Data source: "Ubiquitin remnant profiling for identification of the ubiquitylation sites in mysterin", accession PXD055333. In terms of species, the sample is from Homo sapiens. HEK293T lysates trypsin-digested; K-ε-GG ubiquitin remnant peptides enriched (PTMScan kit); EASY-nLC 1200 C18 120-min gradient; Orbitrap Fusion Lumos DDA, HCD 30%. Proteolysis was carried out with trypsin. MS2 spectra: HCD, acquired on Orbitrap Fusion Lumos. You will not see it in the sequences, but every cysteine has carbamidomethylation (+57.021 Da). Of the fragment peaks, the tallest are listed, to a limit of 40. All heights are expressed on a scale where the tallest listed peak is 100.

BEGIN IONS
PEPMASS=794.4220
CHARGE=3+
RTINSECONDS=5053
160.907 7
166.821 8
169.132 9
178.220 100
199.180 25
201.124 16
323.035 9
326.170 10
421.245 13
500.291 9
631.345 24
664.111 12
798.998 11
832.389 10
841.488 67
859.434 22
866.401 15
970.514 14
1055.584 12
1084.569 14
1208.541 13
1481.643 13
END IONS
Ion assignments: 631.345 is y5, 841.488 is y7, 421.245 is y7^2, 970.514 is y8, 1084.569 is y9, 859.434 is b7, 500.291 is y4-NH3, 201.124 is a2, 326.170 is PVE internal
Rank 1: DLSK(gg)VAMPVELNEPLNTLQR [0.90]
Monoisotopic mass: 2380.2420 Da
Protein: Oxysterol-binding protein-related protein 3 (OSBPL3, Q9H4L5)
Observed mass: 2380.244 Da